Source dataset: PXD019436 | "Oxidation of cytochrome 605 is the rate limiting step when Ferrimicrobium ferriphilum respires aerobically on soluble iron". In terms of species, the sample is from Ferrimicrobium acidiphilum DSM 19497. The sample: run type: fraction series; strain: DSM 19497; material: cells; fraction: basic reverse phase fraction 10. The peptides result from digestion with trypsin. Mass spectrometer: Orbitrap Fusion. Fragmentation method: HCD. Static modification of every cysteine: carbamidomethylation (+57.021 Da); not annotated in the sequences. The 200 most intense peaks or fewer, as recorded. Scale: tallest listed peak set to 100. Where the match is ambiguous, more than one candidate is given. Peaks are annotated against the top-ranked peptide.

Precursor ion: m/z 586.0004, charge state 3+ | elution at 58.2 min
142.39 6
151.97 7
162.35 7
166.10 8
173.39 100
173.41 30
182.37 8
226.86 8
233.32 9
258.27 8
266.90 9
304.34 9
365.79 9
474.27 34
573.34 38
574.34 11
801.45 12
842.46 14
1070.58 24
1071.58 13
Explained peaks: 474.27 -> y4, 573.34 -> y5, 801.45 -> y7, 842.46 -> b8, 1070.58 -> b10, 574.34 -> y5 isotope, 1071.58 -> b10 isotope
Proposed sequence: AKLETLADLDIVGEIR
How sure: fairly confident
Also possible: none found
Mods: none
Calculated mass: 1754.9778 Da
Precursor error: +0.9 ppm
Cleavages seen: 5 of 15
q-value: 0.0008
Precursor neutral mass: 1754.979 Da